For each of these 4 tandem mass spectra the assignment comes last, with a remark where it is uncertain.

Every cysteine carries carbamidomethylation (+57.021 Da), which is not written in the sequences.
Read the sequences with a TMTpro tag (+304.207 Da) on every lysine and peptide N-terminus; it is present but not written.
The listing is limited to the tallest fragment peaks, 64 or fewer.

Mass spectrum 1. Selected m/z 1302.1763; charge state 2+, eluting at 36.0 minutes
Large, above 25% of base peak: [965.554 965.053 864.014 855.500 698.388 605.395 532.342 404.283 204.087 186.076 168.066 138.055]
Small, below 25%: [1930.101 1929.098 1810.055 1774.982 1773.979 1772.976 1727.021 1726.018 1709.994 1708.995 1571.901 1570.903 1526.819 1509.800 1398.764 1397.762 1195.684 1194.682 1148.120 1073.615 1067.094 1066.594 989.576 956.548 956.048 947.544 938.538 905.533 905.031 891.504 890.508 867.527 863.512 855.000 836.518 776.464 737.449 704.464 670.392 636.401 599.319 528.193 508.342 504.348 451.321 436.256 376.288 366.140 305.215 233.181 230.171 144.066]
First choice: VQPFNVTQGK, glycosylated (about 876 Da of glycan, composition uncertain), taking the precursor as the M+1 isotope peak (fairly high)
Explained peaks:
| m/z | ion |
|---|---|
| 138.055 | ox HexNAc fragment |
| 144.066 | ox HexNAc fragment |
| 168.066 | ox HexNAc-2H2O |
| 186.076 | ox HexNAc-H2O |
| 204.087 | ox HexNAc |
| 305.215 | cleaved tag |
| 366.140 | ox HexHexNAc |
| 376.288 | a1 |
| 404.283 | b1 |
| 451.321 | y1 |
| 504.348 | a2 |
| 508.342 | y2 |
| 528.193 | ox Hex2HexNAc |
| 532.342 | b2 |
| 636.401 | y3 |
| 737.449 | y4 |
| 776.464 | b4 |
| 836.518 | y5 |
| 863.512 | Y0²⁺ |
| 864.014 | Y0²⁺ 13C |
| 890.508 | b5 |
| 891.504 | b5 13C |
| 965.053 | Y1²⁺ |
| 989.576 | b6 |
| 1066.594 | Y2²⁺ |
| 1194.682 | y8 |
| 1195.684 | y8 13C |
| 1726.018 | Y0 |
| 1929.098 | Y1 |

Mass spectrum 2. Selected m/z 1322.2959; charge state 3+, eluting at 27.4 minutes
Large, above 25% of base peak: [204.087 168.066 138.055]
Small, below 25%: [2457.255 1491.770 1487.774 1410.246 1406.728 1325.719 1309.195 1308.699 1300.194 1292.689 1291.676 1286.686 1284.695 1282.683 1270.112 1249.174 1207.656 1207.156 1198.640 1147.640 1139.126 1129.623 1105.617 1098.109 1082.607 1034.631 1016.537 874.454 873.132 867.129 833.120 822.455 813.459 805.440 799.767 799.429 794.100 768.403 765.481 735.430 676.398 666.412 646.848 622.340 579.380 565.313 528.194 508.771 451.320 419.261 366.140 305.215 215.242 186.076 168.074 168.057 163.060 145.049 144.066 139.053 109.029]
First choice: NISGHIYNQNVSQK carrying about 1753 Da of N-glycan of unsettled composition, taking the precursor as the M+2 isotope peak (fairly high)
Explained peaks:
| m/z | ion |
|---|---|
| 138.055 | ox HexNAc fragment |
| 144.066 | ox HexNAc fragment |
| 168.066 | ox HexNAc-2H2O |
| 186.076 | ox HexNAc-H2O |
| 204.087 | ox HexNAc |
| 305.215 | cleaved tag |
| 366.140 | ox HexHexNAc |
| 419.261 | b1 |
| 451.320 | y1 |
| 528.194 | ox Hex2HexNAc |
| 579.380 | y2 |
| 666.412 | y3 |
| 676.398 | b4 |
| 765.481 | y4 |
| 813.459 | b5 |
| 1105.617 | Y0²⁺ |
| 1207.156 | Y1²⁺ |
| 1207.656 | Y1²⁺ 13C |
| 1284.695 | y8 |
| 1308.699 | Y2²⁺ |

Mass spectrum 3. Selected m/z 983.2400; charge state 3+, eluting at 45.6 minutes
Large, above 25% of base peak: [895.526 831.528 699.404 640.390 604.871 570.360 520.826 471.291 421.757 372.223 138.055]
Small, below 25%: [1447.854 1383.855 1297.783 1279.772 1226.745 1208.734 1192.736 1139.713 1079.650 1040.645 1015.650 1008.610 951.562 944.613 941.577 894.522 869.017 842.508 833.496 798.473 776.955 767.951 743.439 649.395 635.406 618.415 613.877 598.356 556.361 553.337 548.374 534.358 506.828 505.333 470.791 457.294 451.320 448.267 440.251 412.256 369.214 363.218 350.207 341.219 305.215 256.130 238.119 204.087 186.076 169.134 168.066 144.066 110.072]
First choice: not identified

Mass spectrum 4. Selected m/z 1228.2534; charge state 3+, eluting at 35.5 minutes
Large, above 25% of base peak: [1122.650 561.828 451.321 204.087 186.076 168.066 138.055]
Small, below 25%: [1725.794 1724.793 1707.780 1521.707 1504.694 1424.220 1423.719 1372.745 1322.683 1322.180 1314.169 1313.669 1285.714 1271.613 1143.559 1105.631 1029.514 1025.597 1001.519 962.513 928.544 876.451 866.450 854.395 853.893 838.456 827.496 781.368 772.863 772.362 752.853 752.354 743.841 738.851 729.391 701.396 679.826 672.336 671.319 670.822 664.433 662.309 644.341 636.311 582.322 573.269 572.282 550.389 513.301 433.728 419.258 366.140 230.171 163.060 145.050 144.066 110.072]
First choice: NYFHYNQSYPPTYNVK plus an N-glycan near 1038 Da; its composition is open, taking the precursor as the M+1 isotope peak (fairly high)
Explained peaks:
| m/z | ion |
|---|---|
| 110.072 | imm. H |
| 138.055 | ox HexNAc fragment |
| 144.066 | ox HexNAc fragment |
| 168.066 | ox HexNAc-2H2O |
| 186.076 | ox HexNAc-H2O |
| 204.087 | ox HexNAc |
| 366.140 | ox HexHexNAc |
| 419.258 | b1 |
| 433.728 | b4²⁺ |
| 451.321 | y1 |
| 513.301 | y6²⁺ |
| 550.389 | y2 |
| 561.828 | y7²⁺ |
| 572.282 | b6²⁺ |
| 573.269 | int PPTYN |
| 582.322 | b2 |
| 636.311 | b7²⁺ |
| 664.433 | y3 |
| 670.822 | b8-H2O²⁺ |
| 671.319 | b8-NH3²⁺ |
| 672.336 | int PPTYNV |
| 679.826 | b8²⁺ |
| 701.396 | a3 |
| 729.391 | b3 |
| 752.354 | b9-H2O²⁺ |
| 752.853 | b9-H2O²⁺ 13C |
| 827.496 | y4 |
| 838.456 | a4 |
| 866.450 | b4 |
| 928.544 | y5 |
| 1001.519 | a5 |
| 1025.597 | y6 |
| 1029.514 | b5 |
| 1105.631 | y7-NH3 |
| 1122.650 | y7 |
| 1143.559 | b6 |
| 1271.613 | b7 |
| 1285.714 | y8 |
| 1322.180 | Y0²⁺ |
| 1322.683 | Y0²⁺ 13C |
| 1372.745 | y9 |
| 1423.719 | Y1²⁺ |
| 1424.220 | Y1²⁺ 13C |
| 1504.694 | b9-NH3 |
| 1521.707 | b9 |

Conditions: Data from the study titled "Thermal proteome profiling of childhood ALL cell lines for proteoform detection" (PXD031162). Derived from Homo sapiens. The protease here was trypsin. Mass spectrometer: Q Exactive HF. Fragmentation method: HCD.